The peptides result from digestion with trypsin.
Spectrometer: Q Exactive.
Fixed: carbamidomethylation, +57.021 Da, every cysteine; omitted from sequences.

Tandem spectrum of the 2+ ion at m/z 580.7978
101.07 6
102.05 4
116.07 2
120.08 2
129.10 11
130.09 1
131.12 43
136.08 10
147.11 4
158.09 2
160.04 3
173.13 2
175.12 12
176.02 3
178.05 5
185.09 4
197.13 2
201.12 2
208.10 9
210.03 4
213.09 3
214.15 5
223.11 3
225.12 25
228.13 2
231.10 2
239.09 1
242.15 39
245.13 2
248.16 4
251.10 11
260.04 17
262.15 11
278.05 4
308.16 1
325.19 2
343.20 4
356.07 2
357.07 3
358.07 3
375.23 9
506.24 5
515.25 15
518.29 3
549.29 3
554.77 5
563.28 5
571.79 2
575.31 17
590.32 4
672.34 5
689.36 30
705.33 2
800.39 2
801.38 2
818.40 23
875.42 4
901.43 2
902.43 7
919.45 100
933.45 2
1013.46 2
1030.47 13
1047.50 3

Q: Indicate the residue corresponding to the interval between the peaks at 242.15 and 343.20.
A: The observed gap, 101.05, agrees with the residue mass of threonine (T), 101.05.

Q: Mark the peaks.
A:
mz,ion
101.07,Q immonium
102.05,E immonium
158.09,y1-NH3
173.13,int(LS-CO)
175.12,y1
201.12,int(LS)
213.09,int(TE-H2O)
214.15,a2
225.12,b2-NH3
231.10,int(TE)
242.15,b2
245.13,y2-NH3
262.15,y2
325.19,b3-H2O
343.20,b3
375.23,y3
515.25,y9-H2O(2+)
518.29,y4
571.79,precursor-H2O(2+)
575.31,y5
672.34,y6-NH3
689.36,y6
800.39,y7-H2O
818.40,y7
901.43,y8-H2O
919.45,y8
1030.47,y9-NH3
1047.50,y9

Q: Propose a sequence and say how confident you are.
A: LQTENGE[+14.0157]LSR
Confidence in the match: fairly confident, 90%
Runners-up: n/a